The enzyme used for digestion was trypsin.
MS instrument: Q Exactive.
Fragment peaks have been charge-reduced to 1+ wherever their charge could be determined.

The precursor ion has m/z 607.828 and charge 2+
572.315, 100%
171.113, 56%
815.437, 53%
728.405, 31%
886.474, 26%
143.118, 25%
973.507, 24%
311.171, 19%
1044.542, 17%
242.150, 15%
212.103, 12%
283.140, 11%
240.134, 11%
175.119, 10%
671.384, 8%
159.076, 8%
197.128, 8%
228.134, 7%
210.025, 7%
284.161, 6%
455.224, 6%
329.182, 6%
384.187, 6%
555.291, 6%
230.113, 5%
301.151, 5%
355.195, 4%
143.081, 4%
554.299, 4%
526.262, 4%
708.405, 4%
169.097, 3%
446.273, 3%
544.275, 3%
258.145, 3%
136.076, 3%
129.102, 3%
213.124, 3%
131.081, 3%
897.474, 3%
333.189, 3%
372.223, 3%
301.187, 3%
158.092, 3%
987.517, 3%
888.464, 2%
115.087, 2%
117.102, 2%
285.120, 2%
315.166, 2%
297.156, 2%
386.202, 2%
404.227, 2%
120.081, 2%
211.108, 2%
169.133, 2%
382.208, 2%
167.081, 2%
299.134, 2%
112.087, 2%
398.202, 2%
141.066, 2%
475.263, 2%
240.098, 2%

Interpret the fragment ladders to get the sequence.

The neutral mass calculated from the precursor m/z 607.828 and charge 2+ is 1213.641 Da.

From the C-terminus, the y series, with water plus one proton (19.018) as its origin:
y1 175.119: +156.101 = R
y3 333.189: +158.070 = maybe A + S, or G + T; order not shown
y4 404.227: +71.038 = A
y5 475.263: +71.036 = A
y6 572.315: +97.052 = P
y7 671.384: +99.069 = V
y8 728.405: +57.021 = G
y9 815.437: +87.032 = S
y10 886.474: +71.037 = A
y11 973.507: +87.033 = S
y12 1044.542: +71.035 = A
What remains between the final y ion and the whole peptide (MH+)? 170.11 = maybe A + V, or G + L/I; order not shown

b ions: N-terminus first, starting mass one proton (1.007):
b2 171.113: +170.106 = maybe A + V, or G + L/I; order not shown
b3 242.150: +71.037 = A
b4 329.182: +87.032 = S
b? 544.275: +215.093 = maybe N + T, or Q + S; order not shown

These steps get as far as <gap 170.106>ASASGVPAA<gap 158.070>R, leaving the gaps open.

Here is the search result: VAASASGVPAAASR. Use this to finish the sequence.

VA accounts for the 170.106 gap (calc. 170.106).
AS accounts for the 158.070 gap (calc. 158.069).
Peptide mass: 1213.641 Da (calculated).

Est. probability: 99%
Ions assigned:
y6: 572.315
b2: 171.113
y9: 815.437
y8: 728.405
y10: 886.474
a2: 143.118
y11: 973.507
b4-H2O: 311.171
y12: 1044.542
b3: 242.150
AAS-H2O internal: 212.103
PAA internal: 240.134
y1: 175.119
y7: 671.384
AS internal: 159.076
VP internal: 197.128
b4: 329.182
y6-NH3: 555.291
AAS internal: 230.113
AASA internal: 301.151
AA internal: 143.081
b7-H2O: 526.262
PA internal: 169.097
b7: 544.275
AS-CO internal: 131.081
y3: 333.189
a4: 301.187
y1-NH3: 158.092
AA-CO internal: 115.087
ASGV internal: 315.166
y4: 404.227
VP-CO internal: 169.133
b5-H2O: 382.208
imm(R-NH3): 112.087
PAAAS internal: 398.202
AS-H2O internal: 141.066
y5: 475.263